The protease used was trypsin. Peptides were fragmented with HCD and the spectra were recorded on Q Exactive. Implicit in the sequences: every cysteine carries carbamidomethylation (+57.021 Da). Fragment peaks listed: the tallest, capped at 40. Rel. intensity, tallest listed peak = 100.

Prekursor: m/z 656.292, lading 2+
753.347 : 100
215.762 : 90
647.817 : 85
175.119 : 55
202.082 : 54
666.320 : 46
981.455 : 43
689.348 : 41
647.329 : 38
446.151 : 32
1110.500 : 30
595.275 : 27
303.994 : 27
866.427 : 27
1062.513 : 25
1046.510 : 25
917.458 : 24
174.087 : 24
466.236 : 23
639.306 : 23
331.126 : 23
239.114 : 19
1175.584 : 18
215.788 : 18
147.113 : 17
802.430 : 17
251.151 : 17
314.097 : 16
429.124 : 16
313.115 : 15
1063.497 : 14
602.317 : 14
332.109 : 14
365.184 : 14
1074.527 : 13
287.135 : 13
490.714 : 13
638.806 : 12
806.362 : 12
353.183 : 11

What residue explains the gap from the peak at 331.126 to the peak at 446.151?
The distance between the peaks is 115.025, which fits the residue mass of aspartate (D), 115.027.

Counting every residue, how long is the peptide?
12 amino acid residues.

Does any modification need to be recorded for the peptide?
Modified: yes (oxidation on M10).

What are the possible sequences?
NSEDLSAETM[Oxidation]AK 99%

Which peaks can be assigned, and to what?
147.11 y1+, 174.09 a2+, 202.08 b2+, 313.12 b3-H2O+, 314.10 b3-NH3+, 331.13 b3+, 332.11 int. SED, 365.18 y3+, 429.12 b4-NH3+, 446.15 b4+, 466.24 y4+, 595.28 y5+, 602.32 y6-CH4SO+, 666.32 y6+, 689.35 y7-CH4SO+, 753.35 y7+, 802.43 y8-CH4SO+, 866.43 y8+, 917.46 y9-CH4SO+, 981.46 y9+, 1110.50 y10+

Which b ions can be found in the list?
b2, b3 and b4.

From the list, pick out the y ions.
y1, y3, y4, y5, y6, y7, y8, y9 and y10.